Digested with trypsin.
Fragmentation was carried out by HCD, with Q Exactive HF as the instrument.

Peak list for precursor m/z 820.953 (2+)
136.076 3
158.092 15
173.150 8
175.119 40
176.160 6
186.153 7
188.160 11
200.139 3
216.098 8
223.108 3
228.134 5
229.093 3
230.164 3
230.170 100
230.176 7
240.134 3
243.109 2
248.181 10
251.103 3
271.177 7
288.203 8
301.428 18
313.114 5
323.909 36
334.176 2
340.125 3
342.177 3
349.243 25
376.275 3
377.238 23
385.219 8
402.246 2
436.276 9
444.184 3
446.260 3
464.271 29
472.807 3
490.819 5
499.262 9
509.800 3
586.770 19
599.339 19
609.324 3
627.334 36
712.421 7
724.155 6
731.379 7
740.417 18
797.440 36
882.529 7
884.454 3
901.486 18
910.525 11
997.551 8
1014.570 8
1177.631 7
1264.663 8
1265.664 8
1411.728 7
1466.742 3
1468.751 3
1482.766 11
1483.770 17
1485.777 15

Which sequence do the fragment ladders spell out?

Taking the precursor at m/z 820.953 with its charge of 2+, we get a neutral mass of 1639.891 Da.

Here is the y series, read from the C-terminus and starting from water plus a proton (19.018):
y1 175.119: +156.101 = R
y2 288.203: +113.084 = L/I
y3 402.246: +114.043 = N
y ion 731.379: +329.133 = unidentified residues
y ion 901.486: +170.107 = possibly A + V, or G + L/I
y ion 1014.570: +113.084 = L/I
y ion 1177.631: +163.061 = Y
y ion 1264.663: +87.032 = S
Last y -> MH+ (whole peptide): 376.24 = F with the terminal +229.16

b ions read from the N-terminal end; the starting point is a proton (1.007):
b1 377.238: +376.231 = F with the terminal +229.16
b2 464.271: +87.033 = S
b3 627.334: +163.063 = Y
b4 740.417: +113.083 = L/I
b5 797.440: +57.023 = G
b6 910.525: +113.085 = L/I
b7 997.551: +87.026 = S

From b 997.551, y 402.246 and the neutral mass: 242.11 = possibly E + L/I, or N + Q

Combined: [TMT6plex]-FSYLGLS<gap 242.11>NLR. These steps give only the mass of each gap. L stands for leucine or isoleucine, which have the same mass.

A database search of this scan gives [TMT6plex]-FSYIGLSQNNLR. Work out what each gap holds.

The gap of 242.11 is QN, calculated 242.102.
The peptide's calculated mass is 1639.888 Da.

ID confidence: high
Fragment assignments: 230.170 intact tag | 175.119 y1 | 627.334 b3 | 797.440 b5 | 464.271 b2 | 349.243 a1 | 377.238 b1 | 599.339 a3 | 740.417 b4 | 901.486 y8 | 158.092 y1-NH3 | 910.525 b6 | 499.262 y4-NH3 | 436.276 a2 | 216.098 internal-SQ | 1014.570 y9 | 1265.664 y11 M+1 | 1264.663 y11 | 288.203 y2 | 385.219 y3-NH3 | 997.551 b7 | 271.177 y2-NH3 | 712.421 a4 | 731.379 y6 | 1177.631 y10 | 882.529 a6 | 228.134 internal-NL | 609.324 b3-H2O | 342.177 internal-NNL | 200.139 internal-NL-CO | 223.108 internal-SY-CO | 446.260 b2-H2O | 251.103 internal-SY | 229.093 internal-NN | 444.184 internal-SQNN | 884.454 y8-NH3 | 136.076 imm(Y) | 402.246 y3 | 334.176 internal-YIG | 243.109 internal-QN